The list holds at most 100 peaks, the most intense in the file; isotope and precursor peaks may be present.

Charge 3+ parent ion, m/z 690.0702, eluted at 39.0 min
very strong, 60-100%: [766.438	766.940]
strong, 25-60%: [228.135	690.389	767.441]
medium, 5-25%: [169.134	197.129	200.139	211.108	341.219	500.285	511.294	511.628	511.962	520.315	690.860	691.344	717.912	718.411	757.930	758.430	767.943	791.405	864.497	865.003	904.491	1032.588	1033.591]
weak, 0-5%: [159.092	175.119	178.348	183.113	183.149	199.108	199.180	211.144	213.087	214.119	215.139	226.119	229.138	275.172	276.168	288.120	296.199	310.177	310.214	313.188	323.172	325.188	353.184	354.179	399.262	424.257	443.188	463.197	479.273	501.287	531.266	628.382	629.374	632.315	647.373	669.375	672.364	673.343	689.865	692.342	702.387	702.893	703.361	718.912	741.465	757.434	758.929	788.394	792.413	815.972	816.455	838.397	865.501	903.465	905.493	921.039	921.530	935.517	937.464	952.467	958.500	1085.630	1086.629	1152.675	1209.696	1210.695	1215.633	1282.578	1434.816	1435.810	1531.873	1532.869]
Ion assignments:
169.134  int PV-CO
183.149  int LP-CO
197.129  int PV
200.139  a2
211.108  b2-NH3
211.144  int LP
226.119  int PQ
228.135  b2
229.138  b2 iso1
275.172  y2
310.214  int LPV
323.172  int PPQ
325.188  int NLP
341.219  b3
354.179  int PQQ
424.257  int NLPV
500.285  y4
501.287  y4 iso1
520.315  b5-NH3
628.382  y5
669.375  y12^2
717.912  y13^2
718.411  y13^2 iso1
718.912  y13^2 iso2
741.465  y6
757.434  y14-H2O^2
757.930  y14-NH3^2
758.430  y14-NH3^2 iso1
758.929  y14-NH3^2 iso2
766.438  y14^2
766.940  y14^2 iso1
767.441  y14^2 iso2
767.943  y14^2 iso3
815.972  y15^2
864.497  y16^2
865.003  y16^2 iso1
865.501  y16^2 iso2
921.039  y17^2
1152.675  y10
1209.696  y11
1210.695  y11 iso1
1434.816  y13
1435.810  y13 iso1
1531.873  y14
1532.869  y14 iso1
Plausible peptides:
#1 INLPVPPQGPSQVIKPQQK [99%]
PTMs: none
Explained intensity: 63%
Cleavages seen: 12 of 18

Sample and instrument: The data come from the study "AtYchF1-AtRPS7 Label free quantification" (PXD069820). Taxonomy: Arabidopsis thaliana. The enzyme used for digestion was trypsin. Run on Orbitrap Fusion Lumos, fragmented with HCD.